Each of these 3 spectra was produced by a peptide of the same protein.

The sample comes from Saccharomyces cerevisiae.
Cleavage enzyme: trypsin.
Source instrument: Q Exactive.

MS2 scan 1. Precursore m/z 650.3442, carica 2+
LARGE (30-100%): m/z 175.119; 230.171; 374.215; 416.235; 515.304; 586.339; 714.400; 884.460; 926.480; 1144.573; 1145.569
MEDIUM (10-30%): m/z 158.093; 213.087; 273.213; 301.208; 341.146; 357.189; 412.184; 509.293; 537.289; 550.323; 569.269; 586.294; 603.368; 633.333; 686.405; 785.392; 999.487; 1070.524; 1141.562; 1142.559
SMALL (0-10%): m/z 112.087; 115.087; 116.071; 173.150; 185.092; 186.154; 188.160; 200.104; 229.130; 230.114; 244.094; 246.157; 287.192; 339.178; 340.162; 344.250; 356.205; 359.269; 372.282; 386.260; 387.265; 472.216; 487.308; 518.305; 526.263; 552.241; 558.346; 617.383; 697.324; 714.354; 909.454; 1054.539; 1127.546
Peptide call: (tmt)-ADVAQPDQAR
Confidence in the match: secure, 99%
Peaks accounted for:
m/z 175.119: y1
m/z 246.157: y2
m/z 374.215: y3
m/z 586.294: y5
m/z 714.354: y6
m/z 785.392: y7
m/z 884.460: y8
m/z 999.487: y9
m/z 301.208: b1
m/z 416.235: b2
m/z 515.304: b3
m/z 586.339: b4
m/z 714.400: b5
m/z 926.480: b7
m/z 1054.539: b8
m/z 158.093: y1-NH3
m/z 229.130: y2-NH3
m/z 356.205: y3-H2O
m/z 357.189: y3-NH3
m/z 472.216: y4-NH3
m/z 569.269: y5-NH3
m/z 697.324: y6-NH3
m/z 909.454: b7-NH3
m/z 273.213: a1
m/z 487.308: a3
m/z 558.346: a4
m/z 686.405: a5
m/z 185.092: int(PD-CO)
m/z 200.104: int(AQ)
m/z 213.087: int(PD)
m/z 244.094: int(DQ)
m/z 341.146: int(QPD)
m/z 412.184: int(AQPD)
m/z 112.087: immonium R-NH3
m/z 230.171: cleaved tag

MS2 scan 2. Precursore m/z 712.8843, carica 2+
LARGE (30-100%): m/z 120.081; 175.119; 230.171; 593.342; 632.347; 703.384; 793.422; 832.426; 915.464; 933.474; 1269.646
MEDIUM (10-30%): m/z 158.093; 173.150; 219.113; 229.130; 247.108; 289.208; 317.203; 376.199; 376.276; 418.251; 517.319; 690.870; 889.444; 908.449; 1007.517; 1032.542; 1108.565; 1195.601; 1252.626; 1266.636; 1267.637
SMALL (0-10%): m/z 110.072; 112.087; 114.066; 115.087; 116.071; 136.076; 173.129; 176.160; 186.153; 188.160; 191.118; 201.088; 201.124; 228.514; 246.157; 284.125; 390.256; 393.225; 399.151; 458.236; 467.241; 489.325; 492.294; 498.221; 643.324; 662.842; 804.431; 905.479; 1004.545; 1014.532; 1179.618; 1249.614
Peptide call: (tmt)-STVDAETVFAR
Confidence in the match: secure, 99%
Peaks accounted for:
m/z 175.119: y1
m/z 246.157: y2
m/z 393.225: y3
m/z 492.294: y4
m/z 593.342: y5
m/z 793.422: y7
m/z 908.449: y8
m/z 1007.517: y9
m/z 1108.565: y10
m/z 317.203: b1
m/z 418.251: b2
m/z 517.319: b3
m/z 632.347: b4
m/z 703.384: b5
m/z 832.426: b6
m/z 933.474: b7
m/z 1032.542: b8
m/z 1179.618: b9
m/z 158.093: y1-NH3
m/z 229.130: y2-NH3
m/z 376.199: y3-NH3
m/z 915.464: b7-H2O
m/z 1014.532: b8-H2O
m/z 289.208: a1
m/z 390.256: a2
m/z 489.325: a3
m/z 804.431: a6
m/z 905.479: a7
m/z 1004.545: a8
m/z 173.129: int(TV-CO)
m/z 191.118: int(FA-CO)
m/z 201.088: int(AE)
m/z 201.124: int(TV)
m/z 219.113: int(FA)
m/z 112.087: immonium R-NH3
m/z 120.081: immonium F
m/z 230.171: cleaved tag

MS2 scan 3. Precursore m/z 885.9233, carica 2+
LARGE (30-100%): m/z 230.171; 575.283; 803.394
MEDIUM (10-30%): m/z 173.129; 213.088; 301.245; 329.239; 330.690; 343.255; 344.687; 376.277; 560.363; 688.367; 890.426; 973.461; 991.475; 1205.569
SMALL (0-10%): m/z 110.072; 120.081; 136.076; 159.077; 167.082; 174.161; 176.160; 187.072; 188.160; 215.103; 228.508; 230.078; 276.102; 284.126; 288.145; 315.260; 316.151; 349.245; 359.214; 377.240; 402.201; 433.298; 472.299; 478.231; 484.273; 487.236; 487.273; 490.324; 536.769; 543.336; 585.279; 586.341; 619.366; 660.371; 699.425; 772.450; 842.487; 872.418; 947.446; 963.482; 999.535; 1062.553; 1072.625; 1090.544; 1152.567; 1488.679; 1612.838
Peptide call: (tmt)-ANC(cam)IDSTVDAETVF
Confidence in the match: secure, 99%
Peaks accounted for:
m/z 575.283: b3
m/z 688.367: b4
m/z 803.394: b5
m/z 890.426: b6
m/z 991.475: b7
m/z 1090.544: b8
m/z 1205.569: b9
m/z 872.418: b6-H2O
m/z 973.461: b7-H2O
m/z 1488.679: b12-H2O
m/z 660.371: a4
m/z 963.482: a7
m/z 1062.553: a8
m/z 316.151: int(IDS)
m/z 120.081: immonium F
m/z 230.171: cleaved tag

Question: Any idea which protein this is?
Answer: rRNA 2'-O-methyltransferase fibrillarin (NOP1, P15646).

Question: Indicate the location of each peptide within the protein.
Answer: ADVAQPDQAR (242-251), ANCIDSTVDAETVF (273-286), STVDAETVFAR (278-288).

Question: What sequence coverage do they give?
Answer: That is 26 of 327 residues, so 8%.